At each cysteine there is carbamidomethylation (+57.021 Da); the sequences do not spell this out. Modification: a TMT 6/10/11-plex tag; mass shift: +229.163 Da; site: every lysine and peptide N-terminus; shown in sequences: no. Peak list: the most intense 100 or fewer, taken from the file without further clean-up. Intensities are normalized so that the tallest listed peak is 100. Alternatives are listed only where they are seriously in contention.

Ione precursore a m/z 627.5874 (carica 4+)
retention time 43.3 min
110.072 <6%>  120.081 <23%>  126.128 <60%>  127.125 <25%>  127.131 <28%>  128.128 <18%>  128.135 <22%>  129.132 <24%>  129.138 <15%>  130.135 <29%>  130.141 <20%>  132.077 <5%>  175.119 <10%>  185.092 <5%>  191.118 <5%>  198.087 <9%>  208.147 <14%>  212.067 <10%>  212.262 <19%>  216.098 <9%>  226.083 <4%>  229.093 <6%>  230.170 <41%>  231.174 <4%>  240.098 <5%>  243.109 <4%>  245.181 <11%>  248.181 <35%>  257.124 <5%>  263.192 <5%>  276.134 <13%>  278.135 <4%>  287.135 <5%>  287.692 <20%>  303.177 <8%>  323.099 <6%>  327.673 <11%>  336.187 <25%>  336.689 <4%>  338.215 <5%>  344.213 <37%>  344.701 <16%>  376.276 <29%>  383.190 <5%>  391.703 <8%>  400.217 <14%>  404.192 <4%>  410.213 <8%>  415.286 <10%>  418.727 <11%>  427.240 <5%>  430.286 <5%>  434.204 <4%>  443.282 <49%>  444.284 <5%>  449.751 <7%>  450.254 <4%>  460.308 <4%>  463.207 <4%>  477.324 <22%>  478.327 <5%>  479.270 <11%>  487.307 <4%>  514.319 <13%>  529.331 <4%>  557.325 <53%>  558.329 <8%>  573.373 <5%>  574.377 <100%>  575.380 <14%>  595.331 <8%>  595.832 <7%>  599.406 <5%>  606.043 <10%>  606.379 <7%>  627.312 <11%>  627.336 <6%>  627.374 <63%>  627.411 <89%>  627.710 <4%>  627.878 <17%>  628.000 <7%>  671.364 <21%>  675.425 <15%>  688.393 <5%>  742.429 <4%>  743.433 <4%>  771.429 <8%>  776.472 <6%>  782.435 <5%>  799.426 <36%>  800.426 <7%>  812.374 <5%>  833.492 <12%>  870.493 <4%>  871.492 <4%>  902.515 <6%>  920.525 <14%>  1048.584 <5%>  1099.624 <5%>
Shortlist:
- GGVNNQVGSAAFQQSGTTPTK (firm, 99%)
PTMs: only the fixed ones
Formula: C101[13C]8H177N29[15N]2O36
Monoisotopic mass: 2506.3182 Da
Precursor mass error: +0.9 ppm
Intensity explained: 59%
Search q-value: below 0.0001
Protein match: Phycobiliprotein ApcE (apcE, P28035)
Organism: Synechococcus sp.
What each peak is: [(376.276, "y1"), (477.324, "y2"), (574.377, "y3"), (287.692, "y3^2"), (675.425, "y4"), (338.215, "y4^2"), (776.472, "y5"), (833.492, "y6"), (920.525, "y7"), (1048.584, "y8"), (344.213, "b2"), (443.282, "b3"), (557.325, "b4"), (671.364, "b5"), (799.426, "b6"), (902.515, "y7-H2O"), (415.286, "a3"), (529.331, "a4"), (771.429, "a6"), (198.087, "int. QS-H2O"), (216.098, "int. QS"), (229.093, "int. NN"), (243.109, "int. NQ"), (257.124, "int. QQ"), (276.134, "int. FQ"), (287.135, "int. GSAA"), (404.192, "int. FQQ"), (120.081, "Imm-F"), (230.170, "cleaved tag"), (126.128, "reporter ion"), (127.125, "reporter ion"), (127.131, "reporter ion"), (128.128, "reporter ion"), (128.135, "reporter ion"), (129.132, "reporter ion"), (129.138, "reporter ion"), (130.135, "reporter ion"), (130.141, "reporter ion"), (231.174, "cleaved tag isotope"), (444.284, "b3 isotope"), (478.327, "y2 isotope"), (558.329, "b4 isotope"), (575.380, "y3 isotope"), (800.426, "b6 isotope")]

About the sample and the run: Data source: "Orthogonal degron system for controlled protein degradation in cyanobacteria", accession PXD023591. The sample under study is from Synechococcus elongatus PCC 7942 = FACHB-805. The sample: strain: PCC 7942; method: TMT labelling, nanoLC-MS/MS Q Exactive HF-X, HCD DDA; mixed conditions: uninduced, 2 h induced, 4 h induced degron system (3 replicates each). Proteins were cut into peptides with trypsin.